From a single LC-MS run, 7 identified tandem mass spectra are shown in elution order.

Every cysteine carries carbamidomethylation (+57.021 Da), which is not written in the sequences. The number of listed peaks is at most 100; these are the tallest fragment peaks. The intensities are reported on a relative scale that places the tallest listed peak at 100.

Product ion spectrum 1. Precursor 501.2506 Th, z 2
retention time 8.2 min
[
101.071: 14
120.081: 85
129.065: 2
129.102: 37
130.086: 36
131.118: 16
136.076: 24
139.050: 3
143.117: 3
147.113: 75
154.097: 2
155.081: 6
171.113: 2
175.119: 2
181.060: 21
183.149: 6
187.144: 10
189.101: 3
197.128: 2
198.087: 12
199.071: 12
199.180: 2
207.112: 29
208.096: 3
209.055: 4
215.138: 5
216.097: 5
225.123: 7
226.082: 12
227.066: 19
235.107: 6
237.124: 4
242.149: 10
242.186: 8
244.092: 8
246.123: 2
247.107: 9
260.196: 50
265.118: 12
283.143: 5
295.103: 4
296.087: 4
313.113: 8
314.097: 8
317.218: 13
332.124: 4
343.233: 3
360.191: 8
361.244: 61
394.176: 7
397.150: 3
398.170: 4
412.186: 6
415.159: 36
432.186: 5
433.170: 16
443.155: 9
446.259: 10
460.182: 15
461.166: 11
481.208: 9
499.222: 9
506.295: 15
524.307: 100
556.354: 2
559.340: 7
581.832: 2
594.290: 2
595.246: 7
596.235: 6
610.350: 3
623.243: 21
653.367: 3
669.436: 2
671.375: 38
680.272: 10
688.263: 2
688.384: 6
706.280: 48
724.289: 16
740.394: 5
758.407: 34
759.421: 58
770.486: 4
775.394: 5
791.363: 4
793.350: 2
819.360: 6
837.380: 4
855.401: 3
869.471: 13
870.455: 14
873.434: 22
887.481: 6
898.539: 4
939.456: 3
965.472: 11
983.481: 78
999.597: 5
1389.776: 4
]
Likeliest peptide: QDSFYTLK
Probability correct: 99%
Mods: none | Elemental formula: C46H68N10O15 | Precursor error: +0.1 ppm | Explained intensity: 60% | Observed mass: 1000.487 Da | Residues the ladder does not order: none
Labelled peaks: 101.071 [a1], 120.081 [imm(F)], 129.102 [y1-H2O], 130.086 [y1-NH3], 136.076 [imm(Y)], 147.113 [y1], 187.144 [int. TL-CO], 197.128 [int. TL-H2O], 207.112 [int. SF-CO], 215.138 [int. TL], 216.097 [a2], 226.082 [b2-H2O], 227.066 [b2-NH3], 235.107 [int. SF], 237.124 [int. YT-CO], 242.186 [y2-H2O], 244.092 [b2], 247.107 [int. YT-H2O], 260.196 [y2], 265.118 [int. YT], 313.113 [b3-H2O], 314.097 [b3-NH3], 343.233 [y3-H2O], 361.244 [y3], 394.176 [int. FYT-H2O], 398.170 [int. SFY], 412.186 [int. FYT], 460.182 [b4-H2O], 461.166 [b4-NH3], 499.222 [int. SFYT], 506.295 [y4-H2O], 524.307 [y4], 623.243 [b5-H2O], 653.367 [y5-H2O], 671.375 [y5], 724.289 [b6-H2O], 740.394 [y6-H2O], 758.407 [y6], 837.380 [b7-H2O], 873.434 [y7]

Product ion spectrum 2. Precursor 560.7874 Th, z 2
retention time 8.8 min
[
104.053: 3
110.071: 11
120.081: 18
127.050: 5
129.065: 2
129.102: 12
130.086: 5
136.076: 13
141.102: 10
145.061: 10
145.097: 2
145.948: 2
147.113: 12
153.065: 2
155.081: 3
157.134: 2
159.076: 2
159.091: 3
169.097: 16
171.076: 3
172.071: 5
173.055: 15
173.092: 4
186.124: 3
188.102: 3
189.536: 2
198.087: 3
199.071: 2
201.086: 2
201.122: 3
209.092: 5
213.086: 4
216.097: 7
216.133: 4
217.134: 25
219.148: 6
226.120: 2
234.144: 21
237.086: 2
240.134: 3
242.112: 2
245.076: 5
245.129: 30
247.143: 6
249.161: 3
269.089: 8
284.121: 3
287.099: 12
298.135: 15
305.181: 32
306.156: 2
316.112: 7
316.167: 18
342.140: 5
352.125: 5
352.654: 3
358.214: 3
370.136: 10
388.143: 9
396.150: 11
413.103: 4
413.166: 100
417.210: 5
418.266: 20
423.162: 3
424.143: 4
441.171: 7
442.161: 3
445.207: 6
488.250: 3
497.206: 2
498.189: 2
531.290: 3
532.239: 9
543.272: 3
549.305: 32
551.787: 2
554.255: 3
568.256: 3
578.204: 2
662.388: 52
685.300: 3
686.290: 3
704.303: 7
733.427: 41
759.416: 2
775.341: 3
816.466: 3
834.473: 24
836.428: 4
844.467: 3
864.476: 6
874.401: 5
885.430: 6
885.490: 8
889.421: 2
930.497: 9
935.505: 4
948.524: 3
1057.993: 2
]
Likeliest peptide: DGNTALMIASK
Probability correct: 99%
Mods: none | Elemental formula: C46H81N13O17S | Precursor error: +0.7 ppm | Explained intensity: 47% | Observed mass: 1119.560 Da | Residues the ladder does not order: D1-G2
Labelled peaks: 104.053 [imm(M)], 129.102 [y1-H2O], 130.086 [y1-NH3], 145.061 [a2], 145.097 [int. TA-CO], 147.113 [y1], 155.081 [int. TA-H2O], 159.076 [int. AS], 172.071 [int. GN], 173.055 [b2], 173.092 [int. TA], 188.102 [int. NT-CO], 198.087 [int. NT-H2O], 216.097 [int. NT], 216.133 [y2-H2O], 234.144 [y2], 269.089 [b3-H2O], 287.099 [b3], 305.181 [y3], 316.167 [int. ALM], 358.214 [y7-H2O²⁺], 370.136 [b4-H2O], 388.143 [b4], 418.266 [y4], 441.171 [b5-H2O], 442.161 [b5-NH3], 531.290 [y5-H2O], 549.305 [y5], 554.255 [b6-H2O], 662.388 [y6], 685.300 [b7-H2O], 733.427 [y7], 816.466 [y8-H2O], 834.473 [y8], 948.524 [y9]

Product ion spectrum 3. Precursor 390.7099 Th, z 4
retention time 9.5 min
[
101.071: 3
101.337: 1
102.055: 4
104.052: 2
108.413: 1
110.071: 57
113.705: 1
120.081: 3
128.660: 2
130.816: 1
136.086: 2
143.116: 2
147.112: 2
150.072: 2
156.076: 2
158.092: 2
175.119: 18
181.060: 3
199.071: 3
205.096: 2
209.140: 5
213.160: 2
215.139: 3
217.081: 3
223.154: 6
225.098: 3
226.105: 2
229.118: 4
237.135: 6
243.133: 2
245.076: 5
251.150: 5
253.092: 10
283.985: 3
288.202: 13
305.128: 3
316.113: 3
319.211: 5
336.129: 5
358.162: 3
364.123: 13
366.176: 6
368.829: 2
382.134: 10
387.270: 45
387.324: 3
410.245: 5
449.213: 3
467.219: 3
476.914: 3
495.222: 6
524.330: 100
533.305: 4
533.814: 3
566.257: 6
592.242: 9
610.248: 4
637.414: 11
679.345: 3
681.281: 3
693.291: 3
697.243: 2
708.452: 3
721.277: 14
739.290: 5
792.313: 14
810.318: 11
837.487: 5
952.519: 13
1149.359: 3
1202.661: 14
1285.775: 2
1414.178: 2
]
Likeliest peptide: IEDHLDEAIHVLR
Probability correct: 99%
Mods: none | Elemental formula: C68H110N20O22 | Precursor error: +0.1 ppm | Explained intensity: 73% | Observed mass: 1558.810 Da | Residues the ladder does not order: I1-E2
Labelled peaks: 102.055 [imm(E)], 110.071 [imm(H)], 158.092 [y1-NH3], 175.119 [y1], 209.140 [int. HV-CO], 213.160 [int. VL], 215.139 [a2], 217.081 [int. ED-CO], 223.154 [int. HL-CO], 225.098 [int. DH-CO], 229.118 [int. LD], 237.135 [int. HV], 243.133 [b2], 245.076 [int. ED], 251.150 [int. HL], 253.092 [int. DH], 288.202 [y2], 316.113 [int. DEA], 319.211 [y5²⁺], 358.162 [b3], 364.123 [int. EDH-H2O], 366.176 [int. DHL], 382.134 [int. EDH], 387.270 [y3], 410.245 [y7-H2O²⁺], 495.222 [b4], 524.330 [y4], 533.305 [y9²⁺], 637.414 [y5], 708.452 [y6], 837.487 [y7], 952.519 [y8], 1202.661 [y10]

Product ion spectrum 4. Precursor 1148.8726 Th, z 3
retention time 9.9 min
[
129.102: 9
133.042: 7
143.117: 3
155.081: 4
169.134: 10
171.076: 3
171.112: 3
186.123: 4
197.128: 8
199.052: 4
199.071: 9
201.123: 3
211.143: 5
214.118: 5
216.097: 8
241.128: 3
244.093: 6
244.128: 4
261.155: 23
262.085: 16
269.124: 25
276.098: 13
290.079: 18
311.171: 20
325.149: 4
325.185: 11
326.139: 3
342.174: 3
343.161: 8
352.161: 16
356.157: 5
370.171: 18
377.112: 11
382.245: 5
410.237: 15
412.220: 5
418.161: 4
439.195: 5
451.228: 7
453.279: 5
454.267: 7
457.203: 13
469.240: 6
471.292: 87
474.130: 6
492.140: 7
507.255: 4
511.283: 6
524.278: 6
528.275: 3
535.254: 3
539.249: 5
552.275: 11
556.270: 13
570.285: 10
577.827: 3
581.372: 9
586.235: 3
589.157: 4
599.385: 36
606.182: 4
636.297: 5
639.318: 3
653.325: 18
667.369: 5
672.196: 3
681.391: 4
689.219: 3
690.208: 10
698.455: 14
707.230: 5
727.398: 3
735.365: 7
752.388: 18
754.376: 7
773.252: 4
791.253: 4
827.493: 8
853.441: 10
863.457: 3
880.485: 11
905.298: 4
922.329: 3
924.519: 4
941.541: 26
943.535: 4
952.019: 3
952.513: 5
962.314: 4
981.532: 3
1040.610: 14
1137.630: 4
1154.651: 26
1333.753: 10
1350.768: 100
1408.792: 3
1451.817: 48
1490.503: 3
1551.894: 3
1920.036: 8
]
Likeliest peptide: CESDNTTNGCGLESPGNTVTPVNVNEVKPINK
Probability correct: 99%
Mods: only the fixed ones | Elemental formula: C140H230N42O55S2 | Precursor error: +0.8 ppm | Explained intensity: 77% | Observed mass: 3443.596 Da | Residues the ladder does not order: C1-E2, T7-N8, G9-S14, P15-V19, P21-V22, P29-I30, N31-K32
Labelled peaks: 129.102 [y1-H2O], 133.042 [a1], 143.117 [int. GL-CO], 155.081 [int. PG], 169.134 [int. PV-CO], 171.112 [int. GL], 186.123 [int. VN-CO], 197.128 [int. PV], 201.123 [int. TV], 211.143 [int. PI], 214.118 [int. VN], 216.097 [int. NT], 244.093 [int. NE], 244.128 [y2-NH3], 261.155 [y2], 262.085 [a2], 269.124 [int. PGN], 290.079 [b2], 311.171 [int. PVN], 325.149 [int. VNE-H2O], 325.185 [int. PIN], 343.161 [int. VNE], 356.157 [int. SPGN], 370.171 [int. PGNT], 377.112 [b3], 410.237 [int. PVNV], 412.220 [int. TPVN], 453.279 [y4-H2O], 454.267 [y4-NH3], 457.203 [int. NVNE], 469.240 [int. PGNTV], 471.292 [y4], 474.130 [b4-H2O], 492.140 [b4], 570.285 [int. PGNTVT], 577.827 [y10²⁺], 589.157 [b5-NH3], 599.385 [y5], 606.182 [b5], 653.325 [int. PVNVNE], 667.369 [y12-NH3²⁺], 689.219 [b6-H2O], 690.208 [b6-NH3], 698.455 [y6], 707.230 [b6], 791.253 [b7-NH3], 827.493 [y7], 905.298 [b8-NH3], 922.329 [b8], 924.519 [y8-NH3], 941.541 [y8], 952.019 [y18-NH3²⁺], 952.513 [y18-NH3²⁺ M+1], 962.314 [b9-NH3], 1040.610 [y9], 1137.630 [y10-NH3], 1154.651 [y10], 1333.753 [y12-NH3], 1350.768 [y12], 1451.817 [y13], 1920.036 [y18]

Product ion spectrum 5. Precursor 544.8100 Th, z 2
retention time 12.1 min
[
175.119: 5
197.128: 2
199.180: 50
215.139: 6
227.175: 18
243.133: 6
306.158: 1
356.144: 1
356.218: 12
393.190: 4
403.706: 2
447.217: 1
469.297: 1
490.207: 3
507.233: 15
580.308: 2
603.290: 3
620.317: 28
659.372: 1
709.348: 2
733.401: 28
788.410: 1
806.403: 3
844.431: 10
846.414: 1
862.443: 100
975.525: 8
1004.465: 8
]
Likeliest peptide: LIEILNSMR
Probability correct: 99%
Mods: none | Elemental formula: C47H85N13O14S | Precursor error: -0.5 ppm | Explained intensity: 93% | Observed mass: 1087.605 Da | Residues the ladder does not order: none
Labelled peaks: 175.119 [y1], 199.180 [a2], 215.139 [int. IE-CO], 227.175 [b2], 243.133 [int. IE], 306.158 [y2], 356.218 [b3], 393.190 [y3], 469.297 [b4], 490.207 [y4-NH3], 507.233 [y4], 603.290 [y5-NH3], 620.317 [y5], 733.401 [y6], 844.431 [y7-H2O], 862.443 [y7], 975.525 [y8]

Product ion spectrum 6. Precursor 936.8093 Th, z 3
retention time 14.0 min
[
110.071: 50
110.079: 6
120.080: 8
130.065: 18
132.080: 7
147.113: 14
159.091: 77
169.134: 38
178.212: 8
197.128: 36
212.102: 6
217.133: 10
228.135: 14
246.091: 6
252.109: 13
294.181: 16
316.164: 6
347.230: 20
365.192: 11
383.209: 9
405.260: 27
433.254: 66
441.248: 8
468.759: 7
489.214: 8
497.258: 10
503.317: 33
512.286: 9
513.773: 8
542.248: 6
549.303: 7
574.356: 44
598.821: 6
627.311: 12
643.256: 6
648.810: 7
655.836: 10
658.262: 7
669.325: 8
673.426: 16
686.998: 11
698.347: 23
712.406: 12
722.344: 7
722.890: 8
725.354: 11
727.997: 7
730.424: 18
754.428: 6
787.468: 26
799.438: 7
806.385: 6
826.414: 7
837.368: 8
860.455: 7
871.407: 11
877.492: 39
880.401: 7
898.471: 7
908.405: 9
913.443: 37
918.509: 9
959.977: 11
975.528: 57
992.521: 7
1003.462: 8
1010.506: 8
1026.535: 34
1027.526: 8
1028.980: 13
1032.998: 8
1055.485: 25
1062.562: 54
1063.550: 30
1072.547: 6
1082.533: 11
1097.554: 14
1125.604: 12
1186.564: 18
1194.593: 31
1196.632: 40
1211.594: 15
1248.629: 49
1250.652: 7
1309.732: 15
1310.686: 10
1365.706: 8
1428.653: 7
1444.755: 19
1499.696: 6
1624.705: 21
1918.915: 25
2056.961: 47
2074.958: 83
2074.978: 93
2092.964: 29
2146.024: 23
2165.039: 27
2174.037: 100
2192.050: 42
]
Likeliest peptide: LNLYLHSGQVALANQCLSQADAFFK
Probability correct: 99%
Mods: only the fixed ones | Elemental formula: C126H194N34O37S | Precursor error: -0.1 ppm | Explained intensity: 28% | Observed mass: 2807.406 Da | Residues the ladder does not order: L1-N2, L3-L5, S7-G8, N14-Q15, C16-L17
Labelled peaks: 110.071 [imm(H)], 120.080 [imm(F)], 147.113 [y1], 228.135 [b2], 294.181 [y2], 441.248 [y3], 489.214 [int. QCLS], 512.286 [y4], 513.773 [b9²⁺], 598.821 [b11²⁺], 627.311 [y5], 648.810 [y11-H2O²⁺], 698.347 [y6], 754.428 [b6], 826.414 [y7], 898.471 [b8], 913.443 [y8], 1026.535 [b9], 1082.533 [b20-H2O²⁺], 1125.604 [b10], 1186.564 [y10], 1196.632 [b11], 1309.732 [b12], 1428.653 [y12], 1499.696 [y13], 2165.039 [b20-NH3], 2174.037 [y20-H2O], 2192.050 [y20]

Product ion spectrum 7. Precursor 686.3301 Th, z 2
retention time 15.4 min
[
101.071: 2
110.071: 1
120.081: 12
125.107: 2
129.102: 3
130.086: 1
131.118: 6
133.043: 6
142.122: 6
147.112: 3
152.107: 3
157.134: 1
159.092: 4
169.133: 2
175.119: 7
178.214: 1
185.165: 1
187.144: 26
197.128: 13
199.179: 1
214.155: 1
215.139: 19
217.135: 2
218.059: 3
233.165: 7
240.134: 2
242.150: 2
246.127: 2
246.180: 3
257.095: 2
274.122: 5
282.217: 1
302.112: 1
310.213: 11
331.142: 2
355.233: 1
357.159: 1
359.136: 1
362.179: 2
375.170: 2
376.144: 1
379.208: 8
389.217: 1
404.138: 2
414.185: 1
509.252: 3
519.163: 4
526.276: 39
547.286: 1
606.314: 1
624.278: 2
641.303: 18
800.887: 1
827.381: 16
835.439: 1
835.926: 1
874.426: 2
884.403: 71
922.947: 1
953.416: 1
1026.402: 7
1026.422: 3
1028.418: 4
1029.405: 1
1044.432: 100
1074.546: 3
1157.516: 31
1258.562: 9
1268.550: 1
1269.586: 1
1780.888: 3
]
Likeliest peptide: LTICGWDFGFR
Probability correct: 99%
Mods: only the fixed ones | Elemental formula: C64H90N16O16S | Precursor error: +1.1 ppm | Explained intensity: 82% | Observed mass: 1370.646 Da | Residues the ladder does not order: G9-F10
Labelled peaks: 120.081 [imm(F)], 133.043 [imm(C(cam))], 159.092 [imm(W)], 175.119 [y1], 187.144 [a2], 197.128 [b2-H2O], 215.139 [b2], 218.059 [int. CG], 246.127 [int. IC-CO], 274.122 [int. IC], 302.112 [int. WD], 310.213 [b3-H2O], 331.142 [int. ICG], 357.159 [int. TIC-H2O], 359.136 [int. GWD], 362.179 [y3-NH3], 375.170 [int. TIC], 379.208 [y3], 404.138 [int. CGW], 509.252 [y4-NH3], 519.163 [int. CGWD], 526.276 [y4], 624.278 [y5-NH3], 641.303 [y5], 827.381 [y6], 884.403 [y7], 1026.422 [y8-H2O], 1044.432 [y8], 1157.516 [y9], 1258.562 [y10]

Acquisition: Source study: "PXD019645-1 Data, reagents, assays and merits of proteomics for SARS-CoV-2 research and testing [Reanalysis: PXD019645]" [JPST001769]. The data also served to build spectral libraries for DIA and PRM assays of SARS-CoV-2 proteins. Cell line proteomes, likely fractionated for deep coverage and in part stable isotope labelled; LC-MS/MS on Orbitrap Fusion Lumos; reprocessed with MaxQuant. The protease used was trypsin. Instrument | Orbitrap Fusion Lumos.